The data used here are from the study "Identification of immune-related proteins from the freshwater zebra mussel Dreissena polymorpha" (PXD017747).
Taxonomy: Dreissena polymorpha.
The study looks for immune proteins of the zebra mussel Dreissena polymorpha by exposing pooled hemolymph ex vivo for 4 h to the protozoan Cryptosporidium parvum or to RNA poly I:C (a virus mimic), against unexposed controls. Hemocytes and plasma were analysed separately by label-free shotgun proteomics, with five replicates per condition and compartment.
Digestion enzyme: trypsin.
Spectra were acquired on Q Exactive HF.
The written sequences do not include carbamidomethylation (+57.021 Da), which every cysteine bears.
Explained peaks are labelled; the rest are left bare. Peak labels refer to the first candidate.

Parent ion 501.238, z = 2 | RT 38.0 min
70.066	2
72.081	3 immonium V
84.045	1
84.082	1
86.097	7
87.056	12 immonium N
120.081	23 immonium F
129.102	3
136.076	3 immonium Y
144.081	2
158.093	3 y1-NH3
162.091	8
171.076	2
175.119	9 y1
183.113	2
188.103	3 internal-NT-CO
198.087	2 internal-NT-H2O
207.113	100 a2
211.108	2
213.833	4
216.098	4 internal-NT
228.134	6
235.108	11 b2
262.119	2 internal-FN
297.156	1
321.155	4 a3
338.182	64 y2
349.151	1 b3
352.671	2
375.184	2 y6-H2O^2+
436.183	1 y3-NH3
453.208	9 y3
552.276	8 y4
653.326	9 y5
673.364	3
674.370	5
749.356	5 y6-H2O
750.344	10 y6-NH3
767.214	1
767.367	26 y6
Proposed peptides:
  SFNTVDYR (confidence 99%)
Chemical formula: C44H64N12O15; From protein: Reelin (DPMN_004902, A0A9D4RW06); Protein's organism: Dreissena polymorpha; Order not shown by the fragments: S1-F2